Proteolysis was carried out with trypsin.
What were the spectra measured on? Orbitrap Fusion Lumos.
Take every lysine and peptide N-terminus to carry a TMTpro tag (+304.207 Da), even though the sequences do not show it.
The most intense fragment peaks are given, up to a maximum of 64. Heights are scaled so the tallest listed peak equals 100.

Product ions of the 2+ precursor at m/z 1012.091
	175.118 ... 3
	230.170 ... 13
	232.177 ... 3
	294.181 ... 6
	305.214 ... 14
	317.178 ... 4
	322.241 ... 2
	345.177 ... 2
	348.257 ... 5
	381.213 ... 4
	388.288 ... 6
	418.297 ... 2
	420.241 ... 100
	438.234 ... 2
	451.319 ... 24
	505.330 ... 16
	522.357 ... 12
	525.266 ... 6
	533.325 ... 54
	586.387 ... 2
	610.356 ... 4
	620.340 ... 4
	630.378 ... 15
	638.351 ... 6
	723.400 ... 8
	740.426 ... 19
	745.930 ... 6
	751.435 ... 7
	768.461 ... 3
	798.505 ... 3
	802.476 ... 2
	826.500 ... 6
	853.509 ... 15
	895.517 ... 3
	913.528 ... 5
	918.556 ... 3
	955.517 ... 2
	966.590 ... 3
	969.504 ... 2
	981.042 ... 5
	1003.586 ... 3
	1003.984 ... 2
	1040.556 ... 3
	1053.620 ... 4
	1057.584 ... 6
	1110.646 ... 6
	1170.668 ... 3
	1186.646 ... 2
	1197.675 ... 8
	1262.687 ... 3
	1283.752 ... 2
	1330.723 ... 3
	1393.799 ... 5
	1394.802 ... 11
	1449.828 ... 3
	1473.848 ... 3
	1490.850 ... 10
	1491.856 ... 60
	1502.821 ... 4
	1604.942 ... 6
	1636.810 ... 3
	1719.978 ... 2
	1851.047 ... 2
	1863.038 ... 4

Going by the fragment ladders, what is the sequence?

The 2+ precursor at m/z 1012.091 corresponds to a neutral mass of 2022.167 Da.

y ions, from the C-terminus, starting at water plus a proton (19.018):
y1 451.319: +432.301 = K(+304.21)
y2 522.357: +71.038 = A
y? 740.426: +218.069 = a mass that would fit A + M(+15.99), or M + S
y? 853.509: +113.083 = L/I
y? 966.590: +113.081 = L/I
y? 1053.620: +87.030 = S
y? 1110.646: +57.026 = G
y? 1197.675: +87.029 = S
y? 1393.799: +196.124 = a mass that would fit P + V
y? 1490.850: +97.051 = P
The gap from the last y ion to the whole peptide (MH+) is 532.32, which corresponds to a mass that would fit D + L/I, or E + V, after taking off the terminal +304.21

Starting from a proton (1.007), the b series reads from the N-terminus:
b1 420.241: +419.234 = D with the terminal +304.21
b2 533.325: +113.084 = L/I
b3 630.378: +97.053 = P
b5 826.500: +196.122 = a mass that would fit P + V
b6 913.528: +87.028 = S
b8 1057.584: +144.056 = a mass that would fit G + S
b9 1170.668: +113.084 = L/I
b10 1283.752: +113.084 = L/I
What remains between the final b ion and the whole peptide (MH+, less water)? 721.41 = an unread stretch

The steps fix DLP[196.122]SGSLL[218.069]AK, where a mass stands for residues that they leave open. L = Leu or Ile.

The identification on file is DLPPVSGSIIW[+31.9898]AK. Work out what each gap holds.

196.122 Da is PV, whose residues add up to 196.121.
218.069 Da is W[+31.9898], whose residues add up to 218.069.
Peptide mass: 2022.165 Da (calculated).

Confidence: 90%
Explained peaks:
294.181  internal PPV
305.214  whole tag
345.177  internal SGSI
381.213  internal PPVS
420.241  b1
438.234  internal PPVSG
451.319  y1
505.330  a2
522.357  y2
525.266  internal PPVSGS
533.325  b2
630.378  b3
723.400  y3-NH3
740.426  y3
745.930  y11²⁺
798.505  a5
802.476  y12²⁺
826.500  b5
853.509  y4
895.517  b6-H2O
913.528  b6
966.590  y5
1053.620  y6
1057.584  b8
1110.646  y7
1170.668  b9
1197.675  y8
1283.752  b10
1393.799  y10
1490.850  y11